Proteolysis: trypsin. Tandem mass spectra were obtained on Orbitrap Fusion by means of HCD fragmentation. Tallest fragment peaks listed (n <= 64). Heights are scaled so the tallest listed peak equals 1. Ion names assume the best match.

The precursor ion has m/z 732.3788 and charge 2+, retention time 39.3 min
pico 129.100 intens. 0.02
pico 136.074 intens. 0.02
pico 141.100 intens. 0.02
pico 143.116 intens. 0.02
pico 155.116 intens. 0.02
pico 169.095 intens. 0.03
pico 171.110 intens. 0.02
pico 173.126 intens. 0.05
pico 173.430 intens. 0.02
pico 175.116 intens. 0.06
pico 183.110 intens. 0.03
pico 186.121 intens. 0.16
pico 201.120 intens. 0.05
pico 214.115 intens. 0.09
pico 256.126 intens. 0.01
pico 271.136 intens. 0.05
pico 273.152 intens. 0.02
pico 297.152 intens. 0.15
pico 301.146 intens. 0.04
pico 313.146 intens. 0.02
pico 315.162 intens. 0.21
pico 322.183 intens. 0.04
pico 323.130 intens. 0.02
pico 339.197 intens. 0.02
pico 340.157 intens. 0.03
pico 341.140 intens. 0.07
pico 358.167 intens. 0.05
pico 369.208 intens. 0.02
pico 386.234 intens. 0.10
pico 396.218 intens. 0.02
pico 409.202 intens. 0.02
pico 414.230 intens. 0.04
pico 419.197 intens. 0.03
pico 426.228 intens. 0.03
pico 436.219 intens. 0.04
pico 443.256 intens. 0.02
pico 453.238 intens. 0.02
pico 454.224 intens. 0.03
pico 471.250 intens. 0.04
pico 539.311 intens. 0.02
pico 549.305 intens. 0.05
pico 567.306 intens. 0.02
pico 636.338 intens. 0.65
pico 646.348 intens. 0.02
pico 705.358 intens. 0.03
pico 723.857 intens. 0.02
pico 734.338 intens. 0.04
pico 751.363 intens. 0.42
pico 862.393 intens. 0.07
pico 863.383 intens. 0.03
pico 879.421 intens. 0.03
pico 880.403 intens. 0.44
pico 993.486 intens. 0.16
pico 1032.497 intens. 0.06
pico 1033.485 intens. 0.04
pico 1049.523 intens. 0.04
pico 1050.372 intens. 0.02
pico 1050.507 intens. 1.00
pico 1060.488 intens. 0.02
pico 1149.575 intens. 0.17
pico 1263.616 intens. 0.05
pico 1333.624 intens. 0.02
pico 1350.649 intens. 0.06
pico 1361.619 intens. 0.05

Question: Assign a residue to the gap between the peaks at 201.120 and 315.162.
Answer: The interval measures 114.042 and matches asparagine (N), residue mass 114.043.

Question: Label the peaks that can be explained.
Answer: 175.116: y1, 322.183: y2, 549.305: y4, 636.338: y5, 751.363: y6, 880.403: y7, 993.486: y8, 1050.507: y9, 1149.575: y10, 1263.616: y11, 1350.649: y12, 201.120: b2, 315.162: b3, 414.230: b4, 471.250: b5, 419.197: y3-NH3, 734.338: y6-NH3, 862.393: y7-H2O, 863.383: y7-NH3, 1032.497: y9-H2O, 1033.485: y9-NH3, 1333.624: y12-NH3, 183.110: b2-H2O, 297.152: b3-H2O, 396.218: b4-H2O, 453.238: b5-H2O, 454.224: b5-NH3, 567.306: b6-NH3, 173.126: a2, 386.234: a4, 443.256: a5, 723.857: precursor-NH3++, 143.116: internal GL-CO, 171.110: internal GL, 186.121: internal NV-CO, 214.115: internal NV, 271.136: internal NVG, 301.146: internal SNV, 358.167: internal SNVG

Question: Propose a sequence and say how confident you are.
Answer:
* ISNVGLEN[+0.9840]SLNFR (firm, 99%)

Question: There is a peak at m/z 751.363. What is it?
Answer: m/z 751.363 is due to y6, that is, the last 6 residues (NSLNFR), charge 1+.

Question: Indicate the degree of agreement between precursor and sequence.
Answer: The expected m/z is 732.3781, making the error +1.0 ppm.